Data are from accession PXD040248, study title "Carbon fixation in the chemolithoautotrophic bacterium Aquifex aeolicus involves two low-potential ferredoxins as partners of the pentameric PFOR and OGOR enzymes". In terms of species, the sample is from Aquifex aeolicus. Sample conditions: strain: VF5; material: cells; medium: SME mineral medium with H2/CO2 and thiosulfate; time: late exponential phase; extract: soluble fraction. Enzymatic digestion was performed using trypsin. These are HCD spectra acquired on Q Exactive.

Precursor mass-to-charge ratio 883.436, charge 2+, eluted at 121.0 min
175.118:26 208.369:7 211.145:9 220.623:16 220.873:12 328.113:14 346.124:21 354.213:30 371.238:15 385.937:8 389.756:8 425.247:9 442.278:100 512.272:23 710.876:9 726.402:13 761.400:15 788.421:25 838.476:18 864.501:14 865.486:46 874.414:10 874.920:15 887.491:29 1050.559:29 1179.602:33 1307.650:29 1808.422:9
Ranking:
1. EDTLQEYVNELREK | firm, 99%
PTMs: none | Share of listed intensity explained: 37% | From protein: Sulfur oxidation protein SoxB (soxB, O67671) | Location: 260-273 | Taxon: Aquifex aeolicus | Precursor neutral mass: 1764.857 Da | Order not shown by the fragments: E1-D2, N9-K14
Annotation: 788.421: y6, 887.491: y7 +V, 1050.559: y8 +Y, 1179.602: y9 +E, 1307.650: y10 +Q, 710.876: y11++ +L, 761.400: y12++ +T, 346.124: b3 +EDT, 328.113: b3-H2O, 874.920: p-NH3++